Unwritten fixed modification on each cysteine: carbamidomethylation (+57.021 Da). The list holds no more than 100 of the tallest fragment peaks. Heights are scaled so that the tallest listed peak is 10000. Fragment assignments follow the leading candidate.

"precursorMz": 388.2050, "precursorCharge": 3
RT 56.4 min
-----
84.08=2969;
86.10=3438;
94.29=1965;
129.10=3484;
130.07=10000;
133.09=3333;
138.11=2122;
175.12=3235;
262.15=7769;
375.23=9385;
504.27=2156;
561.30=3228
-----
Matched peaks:
84.08: K-17 immonium
86.10: L/I immonium
175.12: y1
262.15: y2
375.23: y3
504.27: y4
561.30: y5
Proposed peptide: KWWTGEISR (prob. 99%)
Mass error: +0.1 ppm
Matched intensity: 61%
Cleavages seen: 5 of 8
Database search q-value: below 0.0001
Protein match: Aspartyl/glutamyl-tRNA(Asn/Gln) amidotransferase subunit B (gatB, A0AAJ5VEL0)
Residues the ladder does not order: K1-T4

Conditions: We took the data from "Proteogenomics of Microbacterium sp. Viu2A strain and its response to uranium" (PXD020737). The sample comes from Microbacterium sp. Sample details: strain: Viu2A. Cleavage enzyme: trypsin. The mass spectrometer used for acquisition was Q Exactive HF.